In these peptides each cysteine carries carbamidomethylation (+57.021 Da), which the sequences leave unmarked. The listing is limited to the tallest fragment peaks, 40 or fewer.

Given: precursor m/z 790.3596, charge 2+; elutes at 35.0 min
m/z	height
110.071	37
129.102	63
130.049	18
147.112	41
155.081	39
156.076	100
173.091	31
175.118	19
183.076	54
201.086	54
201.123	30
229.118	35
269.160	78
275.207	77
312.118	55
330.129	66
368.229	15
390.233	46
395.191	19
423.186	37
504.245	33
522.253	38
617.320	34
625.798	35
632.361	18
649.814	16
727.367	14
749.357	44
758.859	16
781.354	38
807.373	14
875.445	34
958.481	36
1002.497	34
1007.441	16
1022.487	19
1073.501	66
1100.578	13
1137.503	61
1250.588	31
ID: EAELDM[+15.9949]NEELDKK, 0.99
Modifications: oxidation on M6; Molecular formula: C64H106N16O28S; Matched intensity: 58%; Protein: Platelet-activating factor acetylhydrolase IB subunit beta (Pafah1b1, P63005); Protein positions: 34-46; Species: Mus musculus; Observed mass: 1578.705 Da; Order taken from the database: E1-A2, N7-E8, E9-L10
Peak assignments:
275.207  y2
1073.501  y9-CH4SO
330.129  b3
129.102  y1-H2O
1137.503  y9
312.118  b3-H2O
183.076  b2-H2O
201.086  b2
390.233  y3
147.112  y1
781.354  precursor-H2O++
958.481  y8-CH4SO
229.118  internal LD
625.798  y10++
875.445  y7
1250.588  y10
173.091  a2
201.123  internal LD-CO
1022.487  y8
632.361  y5

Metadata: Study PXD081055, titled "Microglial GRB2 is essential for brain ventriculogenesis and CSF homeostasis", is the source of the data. The sample was obtained from Mus musculus. The sample: material: whole brain; genotype: wild type (Grb2 fl/fl control). Digestion of the proteins employed trypsin. Measured on Q Exactive Plus (HCD).